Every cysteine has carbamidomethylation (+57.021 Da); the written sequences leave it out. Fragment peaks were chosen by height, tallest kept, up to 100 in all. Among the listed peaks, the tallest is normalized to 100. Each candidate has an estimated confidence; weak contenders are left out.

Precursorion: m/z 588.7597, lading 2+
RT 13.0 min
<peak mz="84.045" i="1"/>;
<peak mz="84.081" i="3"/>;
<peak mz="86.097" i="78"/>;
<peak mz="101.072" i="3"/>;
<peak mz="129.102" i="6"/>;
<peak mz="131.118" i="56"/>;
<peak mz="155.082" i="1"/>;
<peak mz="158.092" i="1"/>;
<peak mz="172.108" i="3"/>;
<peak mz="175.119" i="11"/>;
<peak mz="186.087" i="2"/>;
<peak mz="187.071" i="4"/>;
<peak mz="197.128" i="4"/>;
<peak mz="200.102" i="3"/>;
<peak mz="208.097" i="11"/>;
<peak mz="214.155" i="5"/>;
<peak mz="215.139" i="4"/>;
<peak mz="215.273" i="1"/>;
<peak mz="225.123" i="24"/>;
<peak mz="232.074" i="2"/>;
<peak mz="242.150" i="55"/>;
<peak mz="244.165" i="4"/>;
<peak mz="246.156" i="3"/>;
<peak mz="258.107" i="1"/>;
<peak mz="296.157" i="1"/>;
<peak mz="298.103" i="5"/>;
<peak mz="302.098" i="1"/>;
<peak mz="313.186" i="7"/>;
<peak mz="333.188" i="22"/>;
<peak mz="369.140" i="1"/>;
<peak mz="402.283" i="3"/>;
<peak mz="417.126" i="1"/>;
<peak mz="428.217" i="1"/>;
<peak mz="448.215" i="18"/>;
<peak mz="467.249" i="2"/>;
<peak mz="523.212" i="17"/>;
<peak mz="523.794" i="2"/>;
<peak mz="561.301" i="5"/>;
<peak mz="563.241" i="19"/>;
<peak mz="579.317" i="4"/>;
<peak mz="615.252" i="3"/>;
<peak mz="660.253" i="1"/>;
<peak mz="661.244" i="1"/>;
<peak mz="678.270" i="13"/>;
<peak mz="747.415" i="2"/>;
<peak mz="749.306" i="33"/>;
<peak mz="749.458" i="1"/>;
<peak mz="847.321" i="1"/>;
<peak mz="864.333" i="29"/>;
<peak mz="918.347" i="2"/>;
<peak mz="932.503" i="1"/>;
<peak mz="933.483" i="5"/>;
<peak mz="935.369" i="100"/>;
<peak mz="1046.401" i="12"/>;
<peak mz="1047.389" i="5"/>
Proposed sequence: LQADADDDSAR, 99%
PTMs: none
Molecular formula: C45H73N15O22
Theoretical neutral mass: 1175.5055 Da
Precursor mass error: -0.5 ppm
Explained intensity: 78%
Backbone bonds with an ion: 9 of 10
Protein match: Histidine--tRNA ligase (hisS, Q0RDU0)
Observed mass: 1175.505 Da
Assignments:
- y1, 175.12
- y2, 246.16
- y3, 333.19
- y4, 448.22
- y5, 563.24
- y6, 678.27
- y7, 749.31
- y8, 864.33
- y9, 935.37
- b2, 242.15
- b3, 313.19
- b4, 428.22
- y1-NH3, 158.09
- y6-H2O, 660.25
- y6-NH3, 661.24
- y9-NH3, 918.35
- y10-NH3, 1046.40
- y10-H2O(2+), 523.21
- b2-NH3, 225.12
- b3-NH3, 296.16
- a2, 214.16
- int QA-CO, 172.11
- int AD, 187.07
- int QA, 200.10
- int ADA, 258.11
- int DAD, 302.10
- int DADD, 417.13
- Q-NH3 immonium, 84.05
- L/I immonium, 86.10
- Q immonium, 101.07

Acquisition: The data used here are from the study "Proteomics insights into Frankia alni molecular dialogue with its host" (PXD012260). The sample material stems from Frankia alni ACN14a. Experimental condition: strain: ACN14a. The proteins had been digested by trypsin. Which instrument? Q Exactive.